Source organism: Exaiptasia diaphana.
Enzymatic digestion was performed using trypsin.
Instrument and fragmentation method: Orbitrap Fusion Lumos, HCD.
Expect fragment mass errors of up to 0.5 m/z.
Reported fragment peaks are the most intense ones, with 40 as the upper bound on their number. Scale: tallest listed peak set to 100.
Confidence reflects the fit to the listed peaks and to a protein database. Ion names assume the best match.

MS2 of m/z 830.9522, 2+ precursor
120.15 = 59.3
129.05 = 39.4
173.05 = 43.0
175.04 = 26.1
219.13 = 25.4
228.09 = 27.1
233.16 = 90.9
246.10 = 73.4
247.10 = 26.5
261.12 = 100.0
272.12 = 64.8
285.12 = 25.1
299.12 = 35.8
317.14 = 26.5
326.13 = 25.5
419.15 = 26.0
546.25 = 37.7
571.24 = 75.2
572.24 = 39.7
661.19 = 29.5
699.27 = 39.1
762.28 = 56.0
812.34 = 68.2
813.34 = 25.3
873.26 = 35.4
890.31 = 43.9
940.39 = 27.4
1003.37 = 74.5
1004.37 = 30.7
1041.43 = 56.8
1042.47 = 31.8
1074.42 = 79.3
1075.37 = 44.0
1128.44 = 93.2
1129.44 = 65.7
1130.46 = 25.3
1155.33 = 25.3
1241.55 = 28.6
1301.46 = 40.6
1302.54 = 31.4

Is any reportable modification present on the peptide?
The answer is no.

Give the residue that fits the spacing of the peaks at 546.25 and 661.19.
Measured gap 114.94 versus residue mass 115.03: a match to aspartate (D).

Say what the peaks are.
317.14 [y3 +GLK] | 546.25 [y5 +ND] | 661.19 [y6 +D] | 762.28 [y7 +T] | 890.31 [y8 +Q] | 1003.37 [y9 +L] | 1074.42 [y10 +A] | 1301.46 [y13 +GGL] | 261.12 [b2 +IF] | 129.05 [y1-H2O] | 299.12 [y3-H2O] | 233.16 [a2] | 120.15 [Imm-F] | 1004.37 [y9 M+1] | 1075.37 [y10 M+1] | 1302.54 [y13 M+1]

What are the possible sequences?
IFVGGLALQTDNDGLK
Confidence: 0.99
Not ruled out: none

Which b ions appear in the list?
b2.

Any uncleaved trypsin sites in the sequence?
It has none.

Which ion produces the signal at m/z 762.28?
m/z 762.28 is assigned as y7, that is, the last 7 residues (TDNDGLK), charge 1+.

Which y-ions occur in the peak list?
y3, y5, y6, y7, y8, y9, y10 and y13.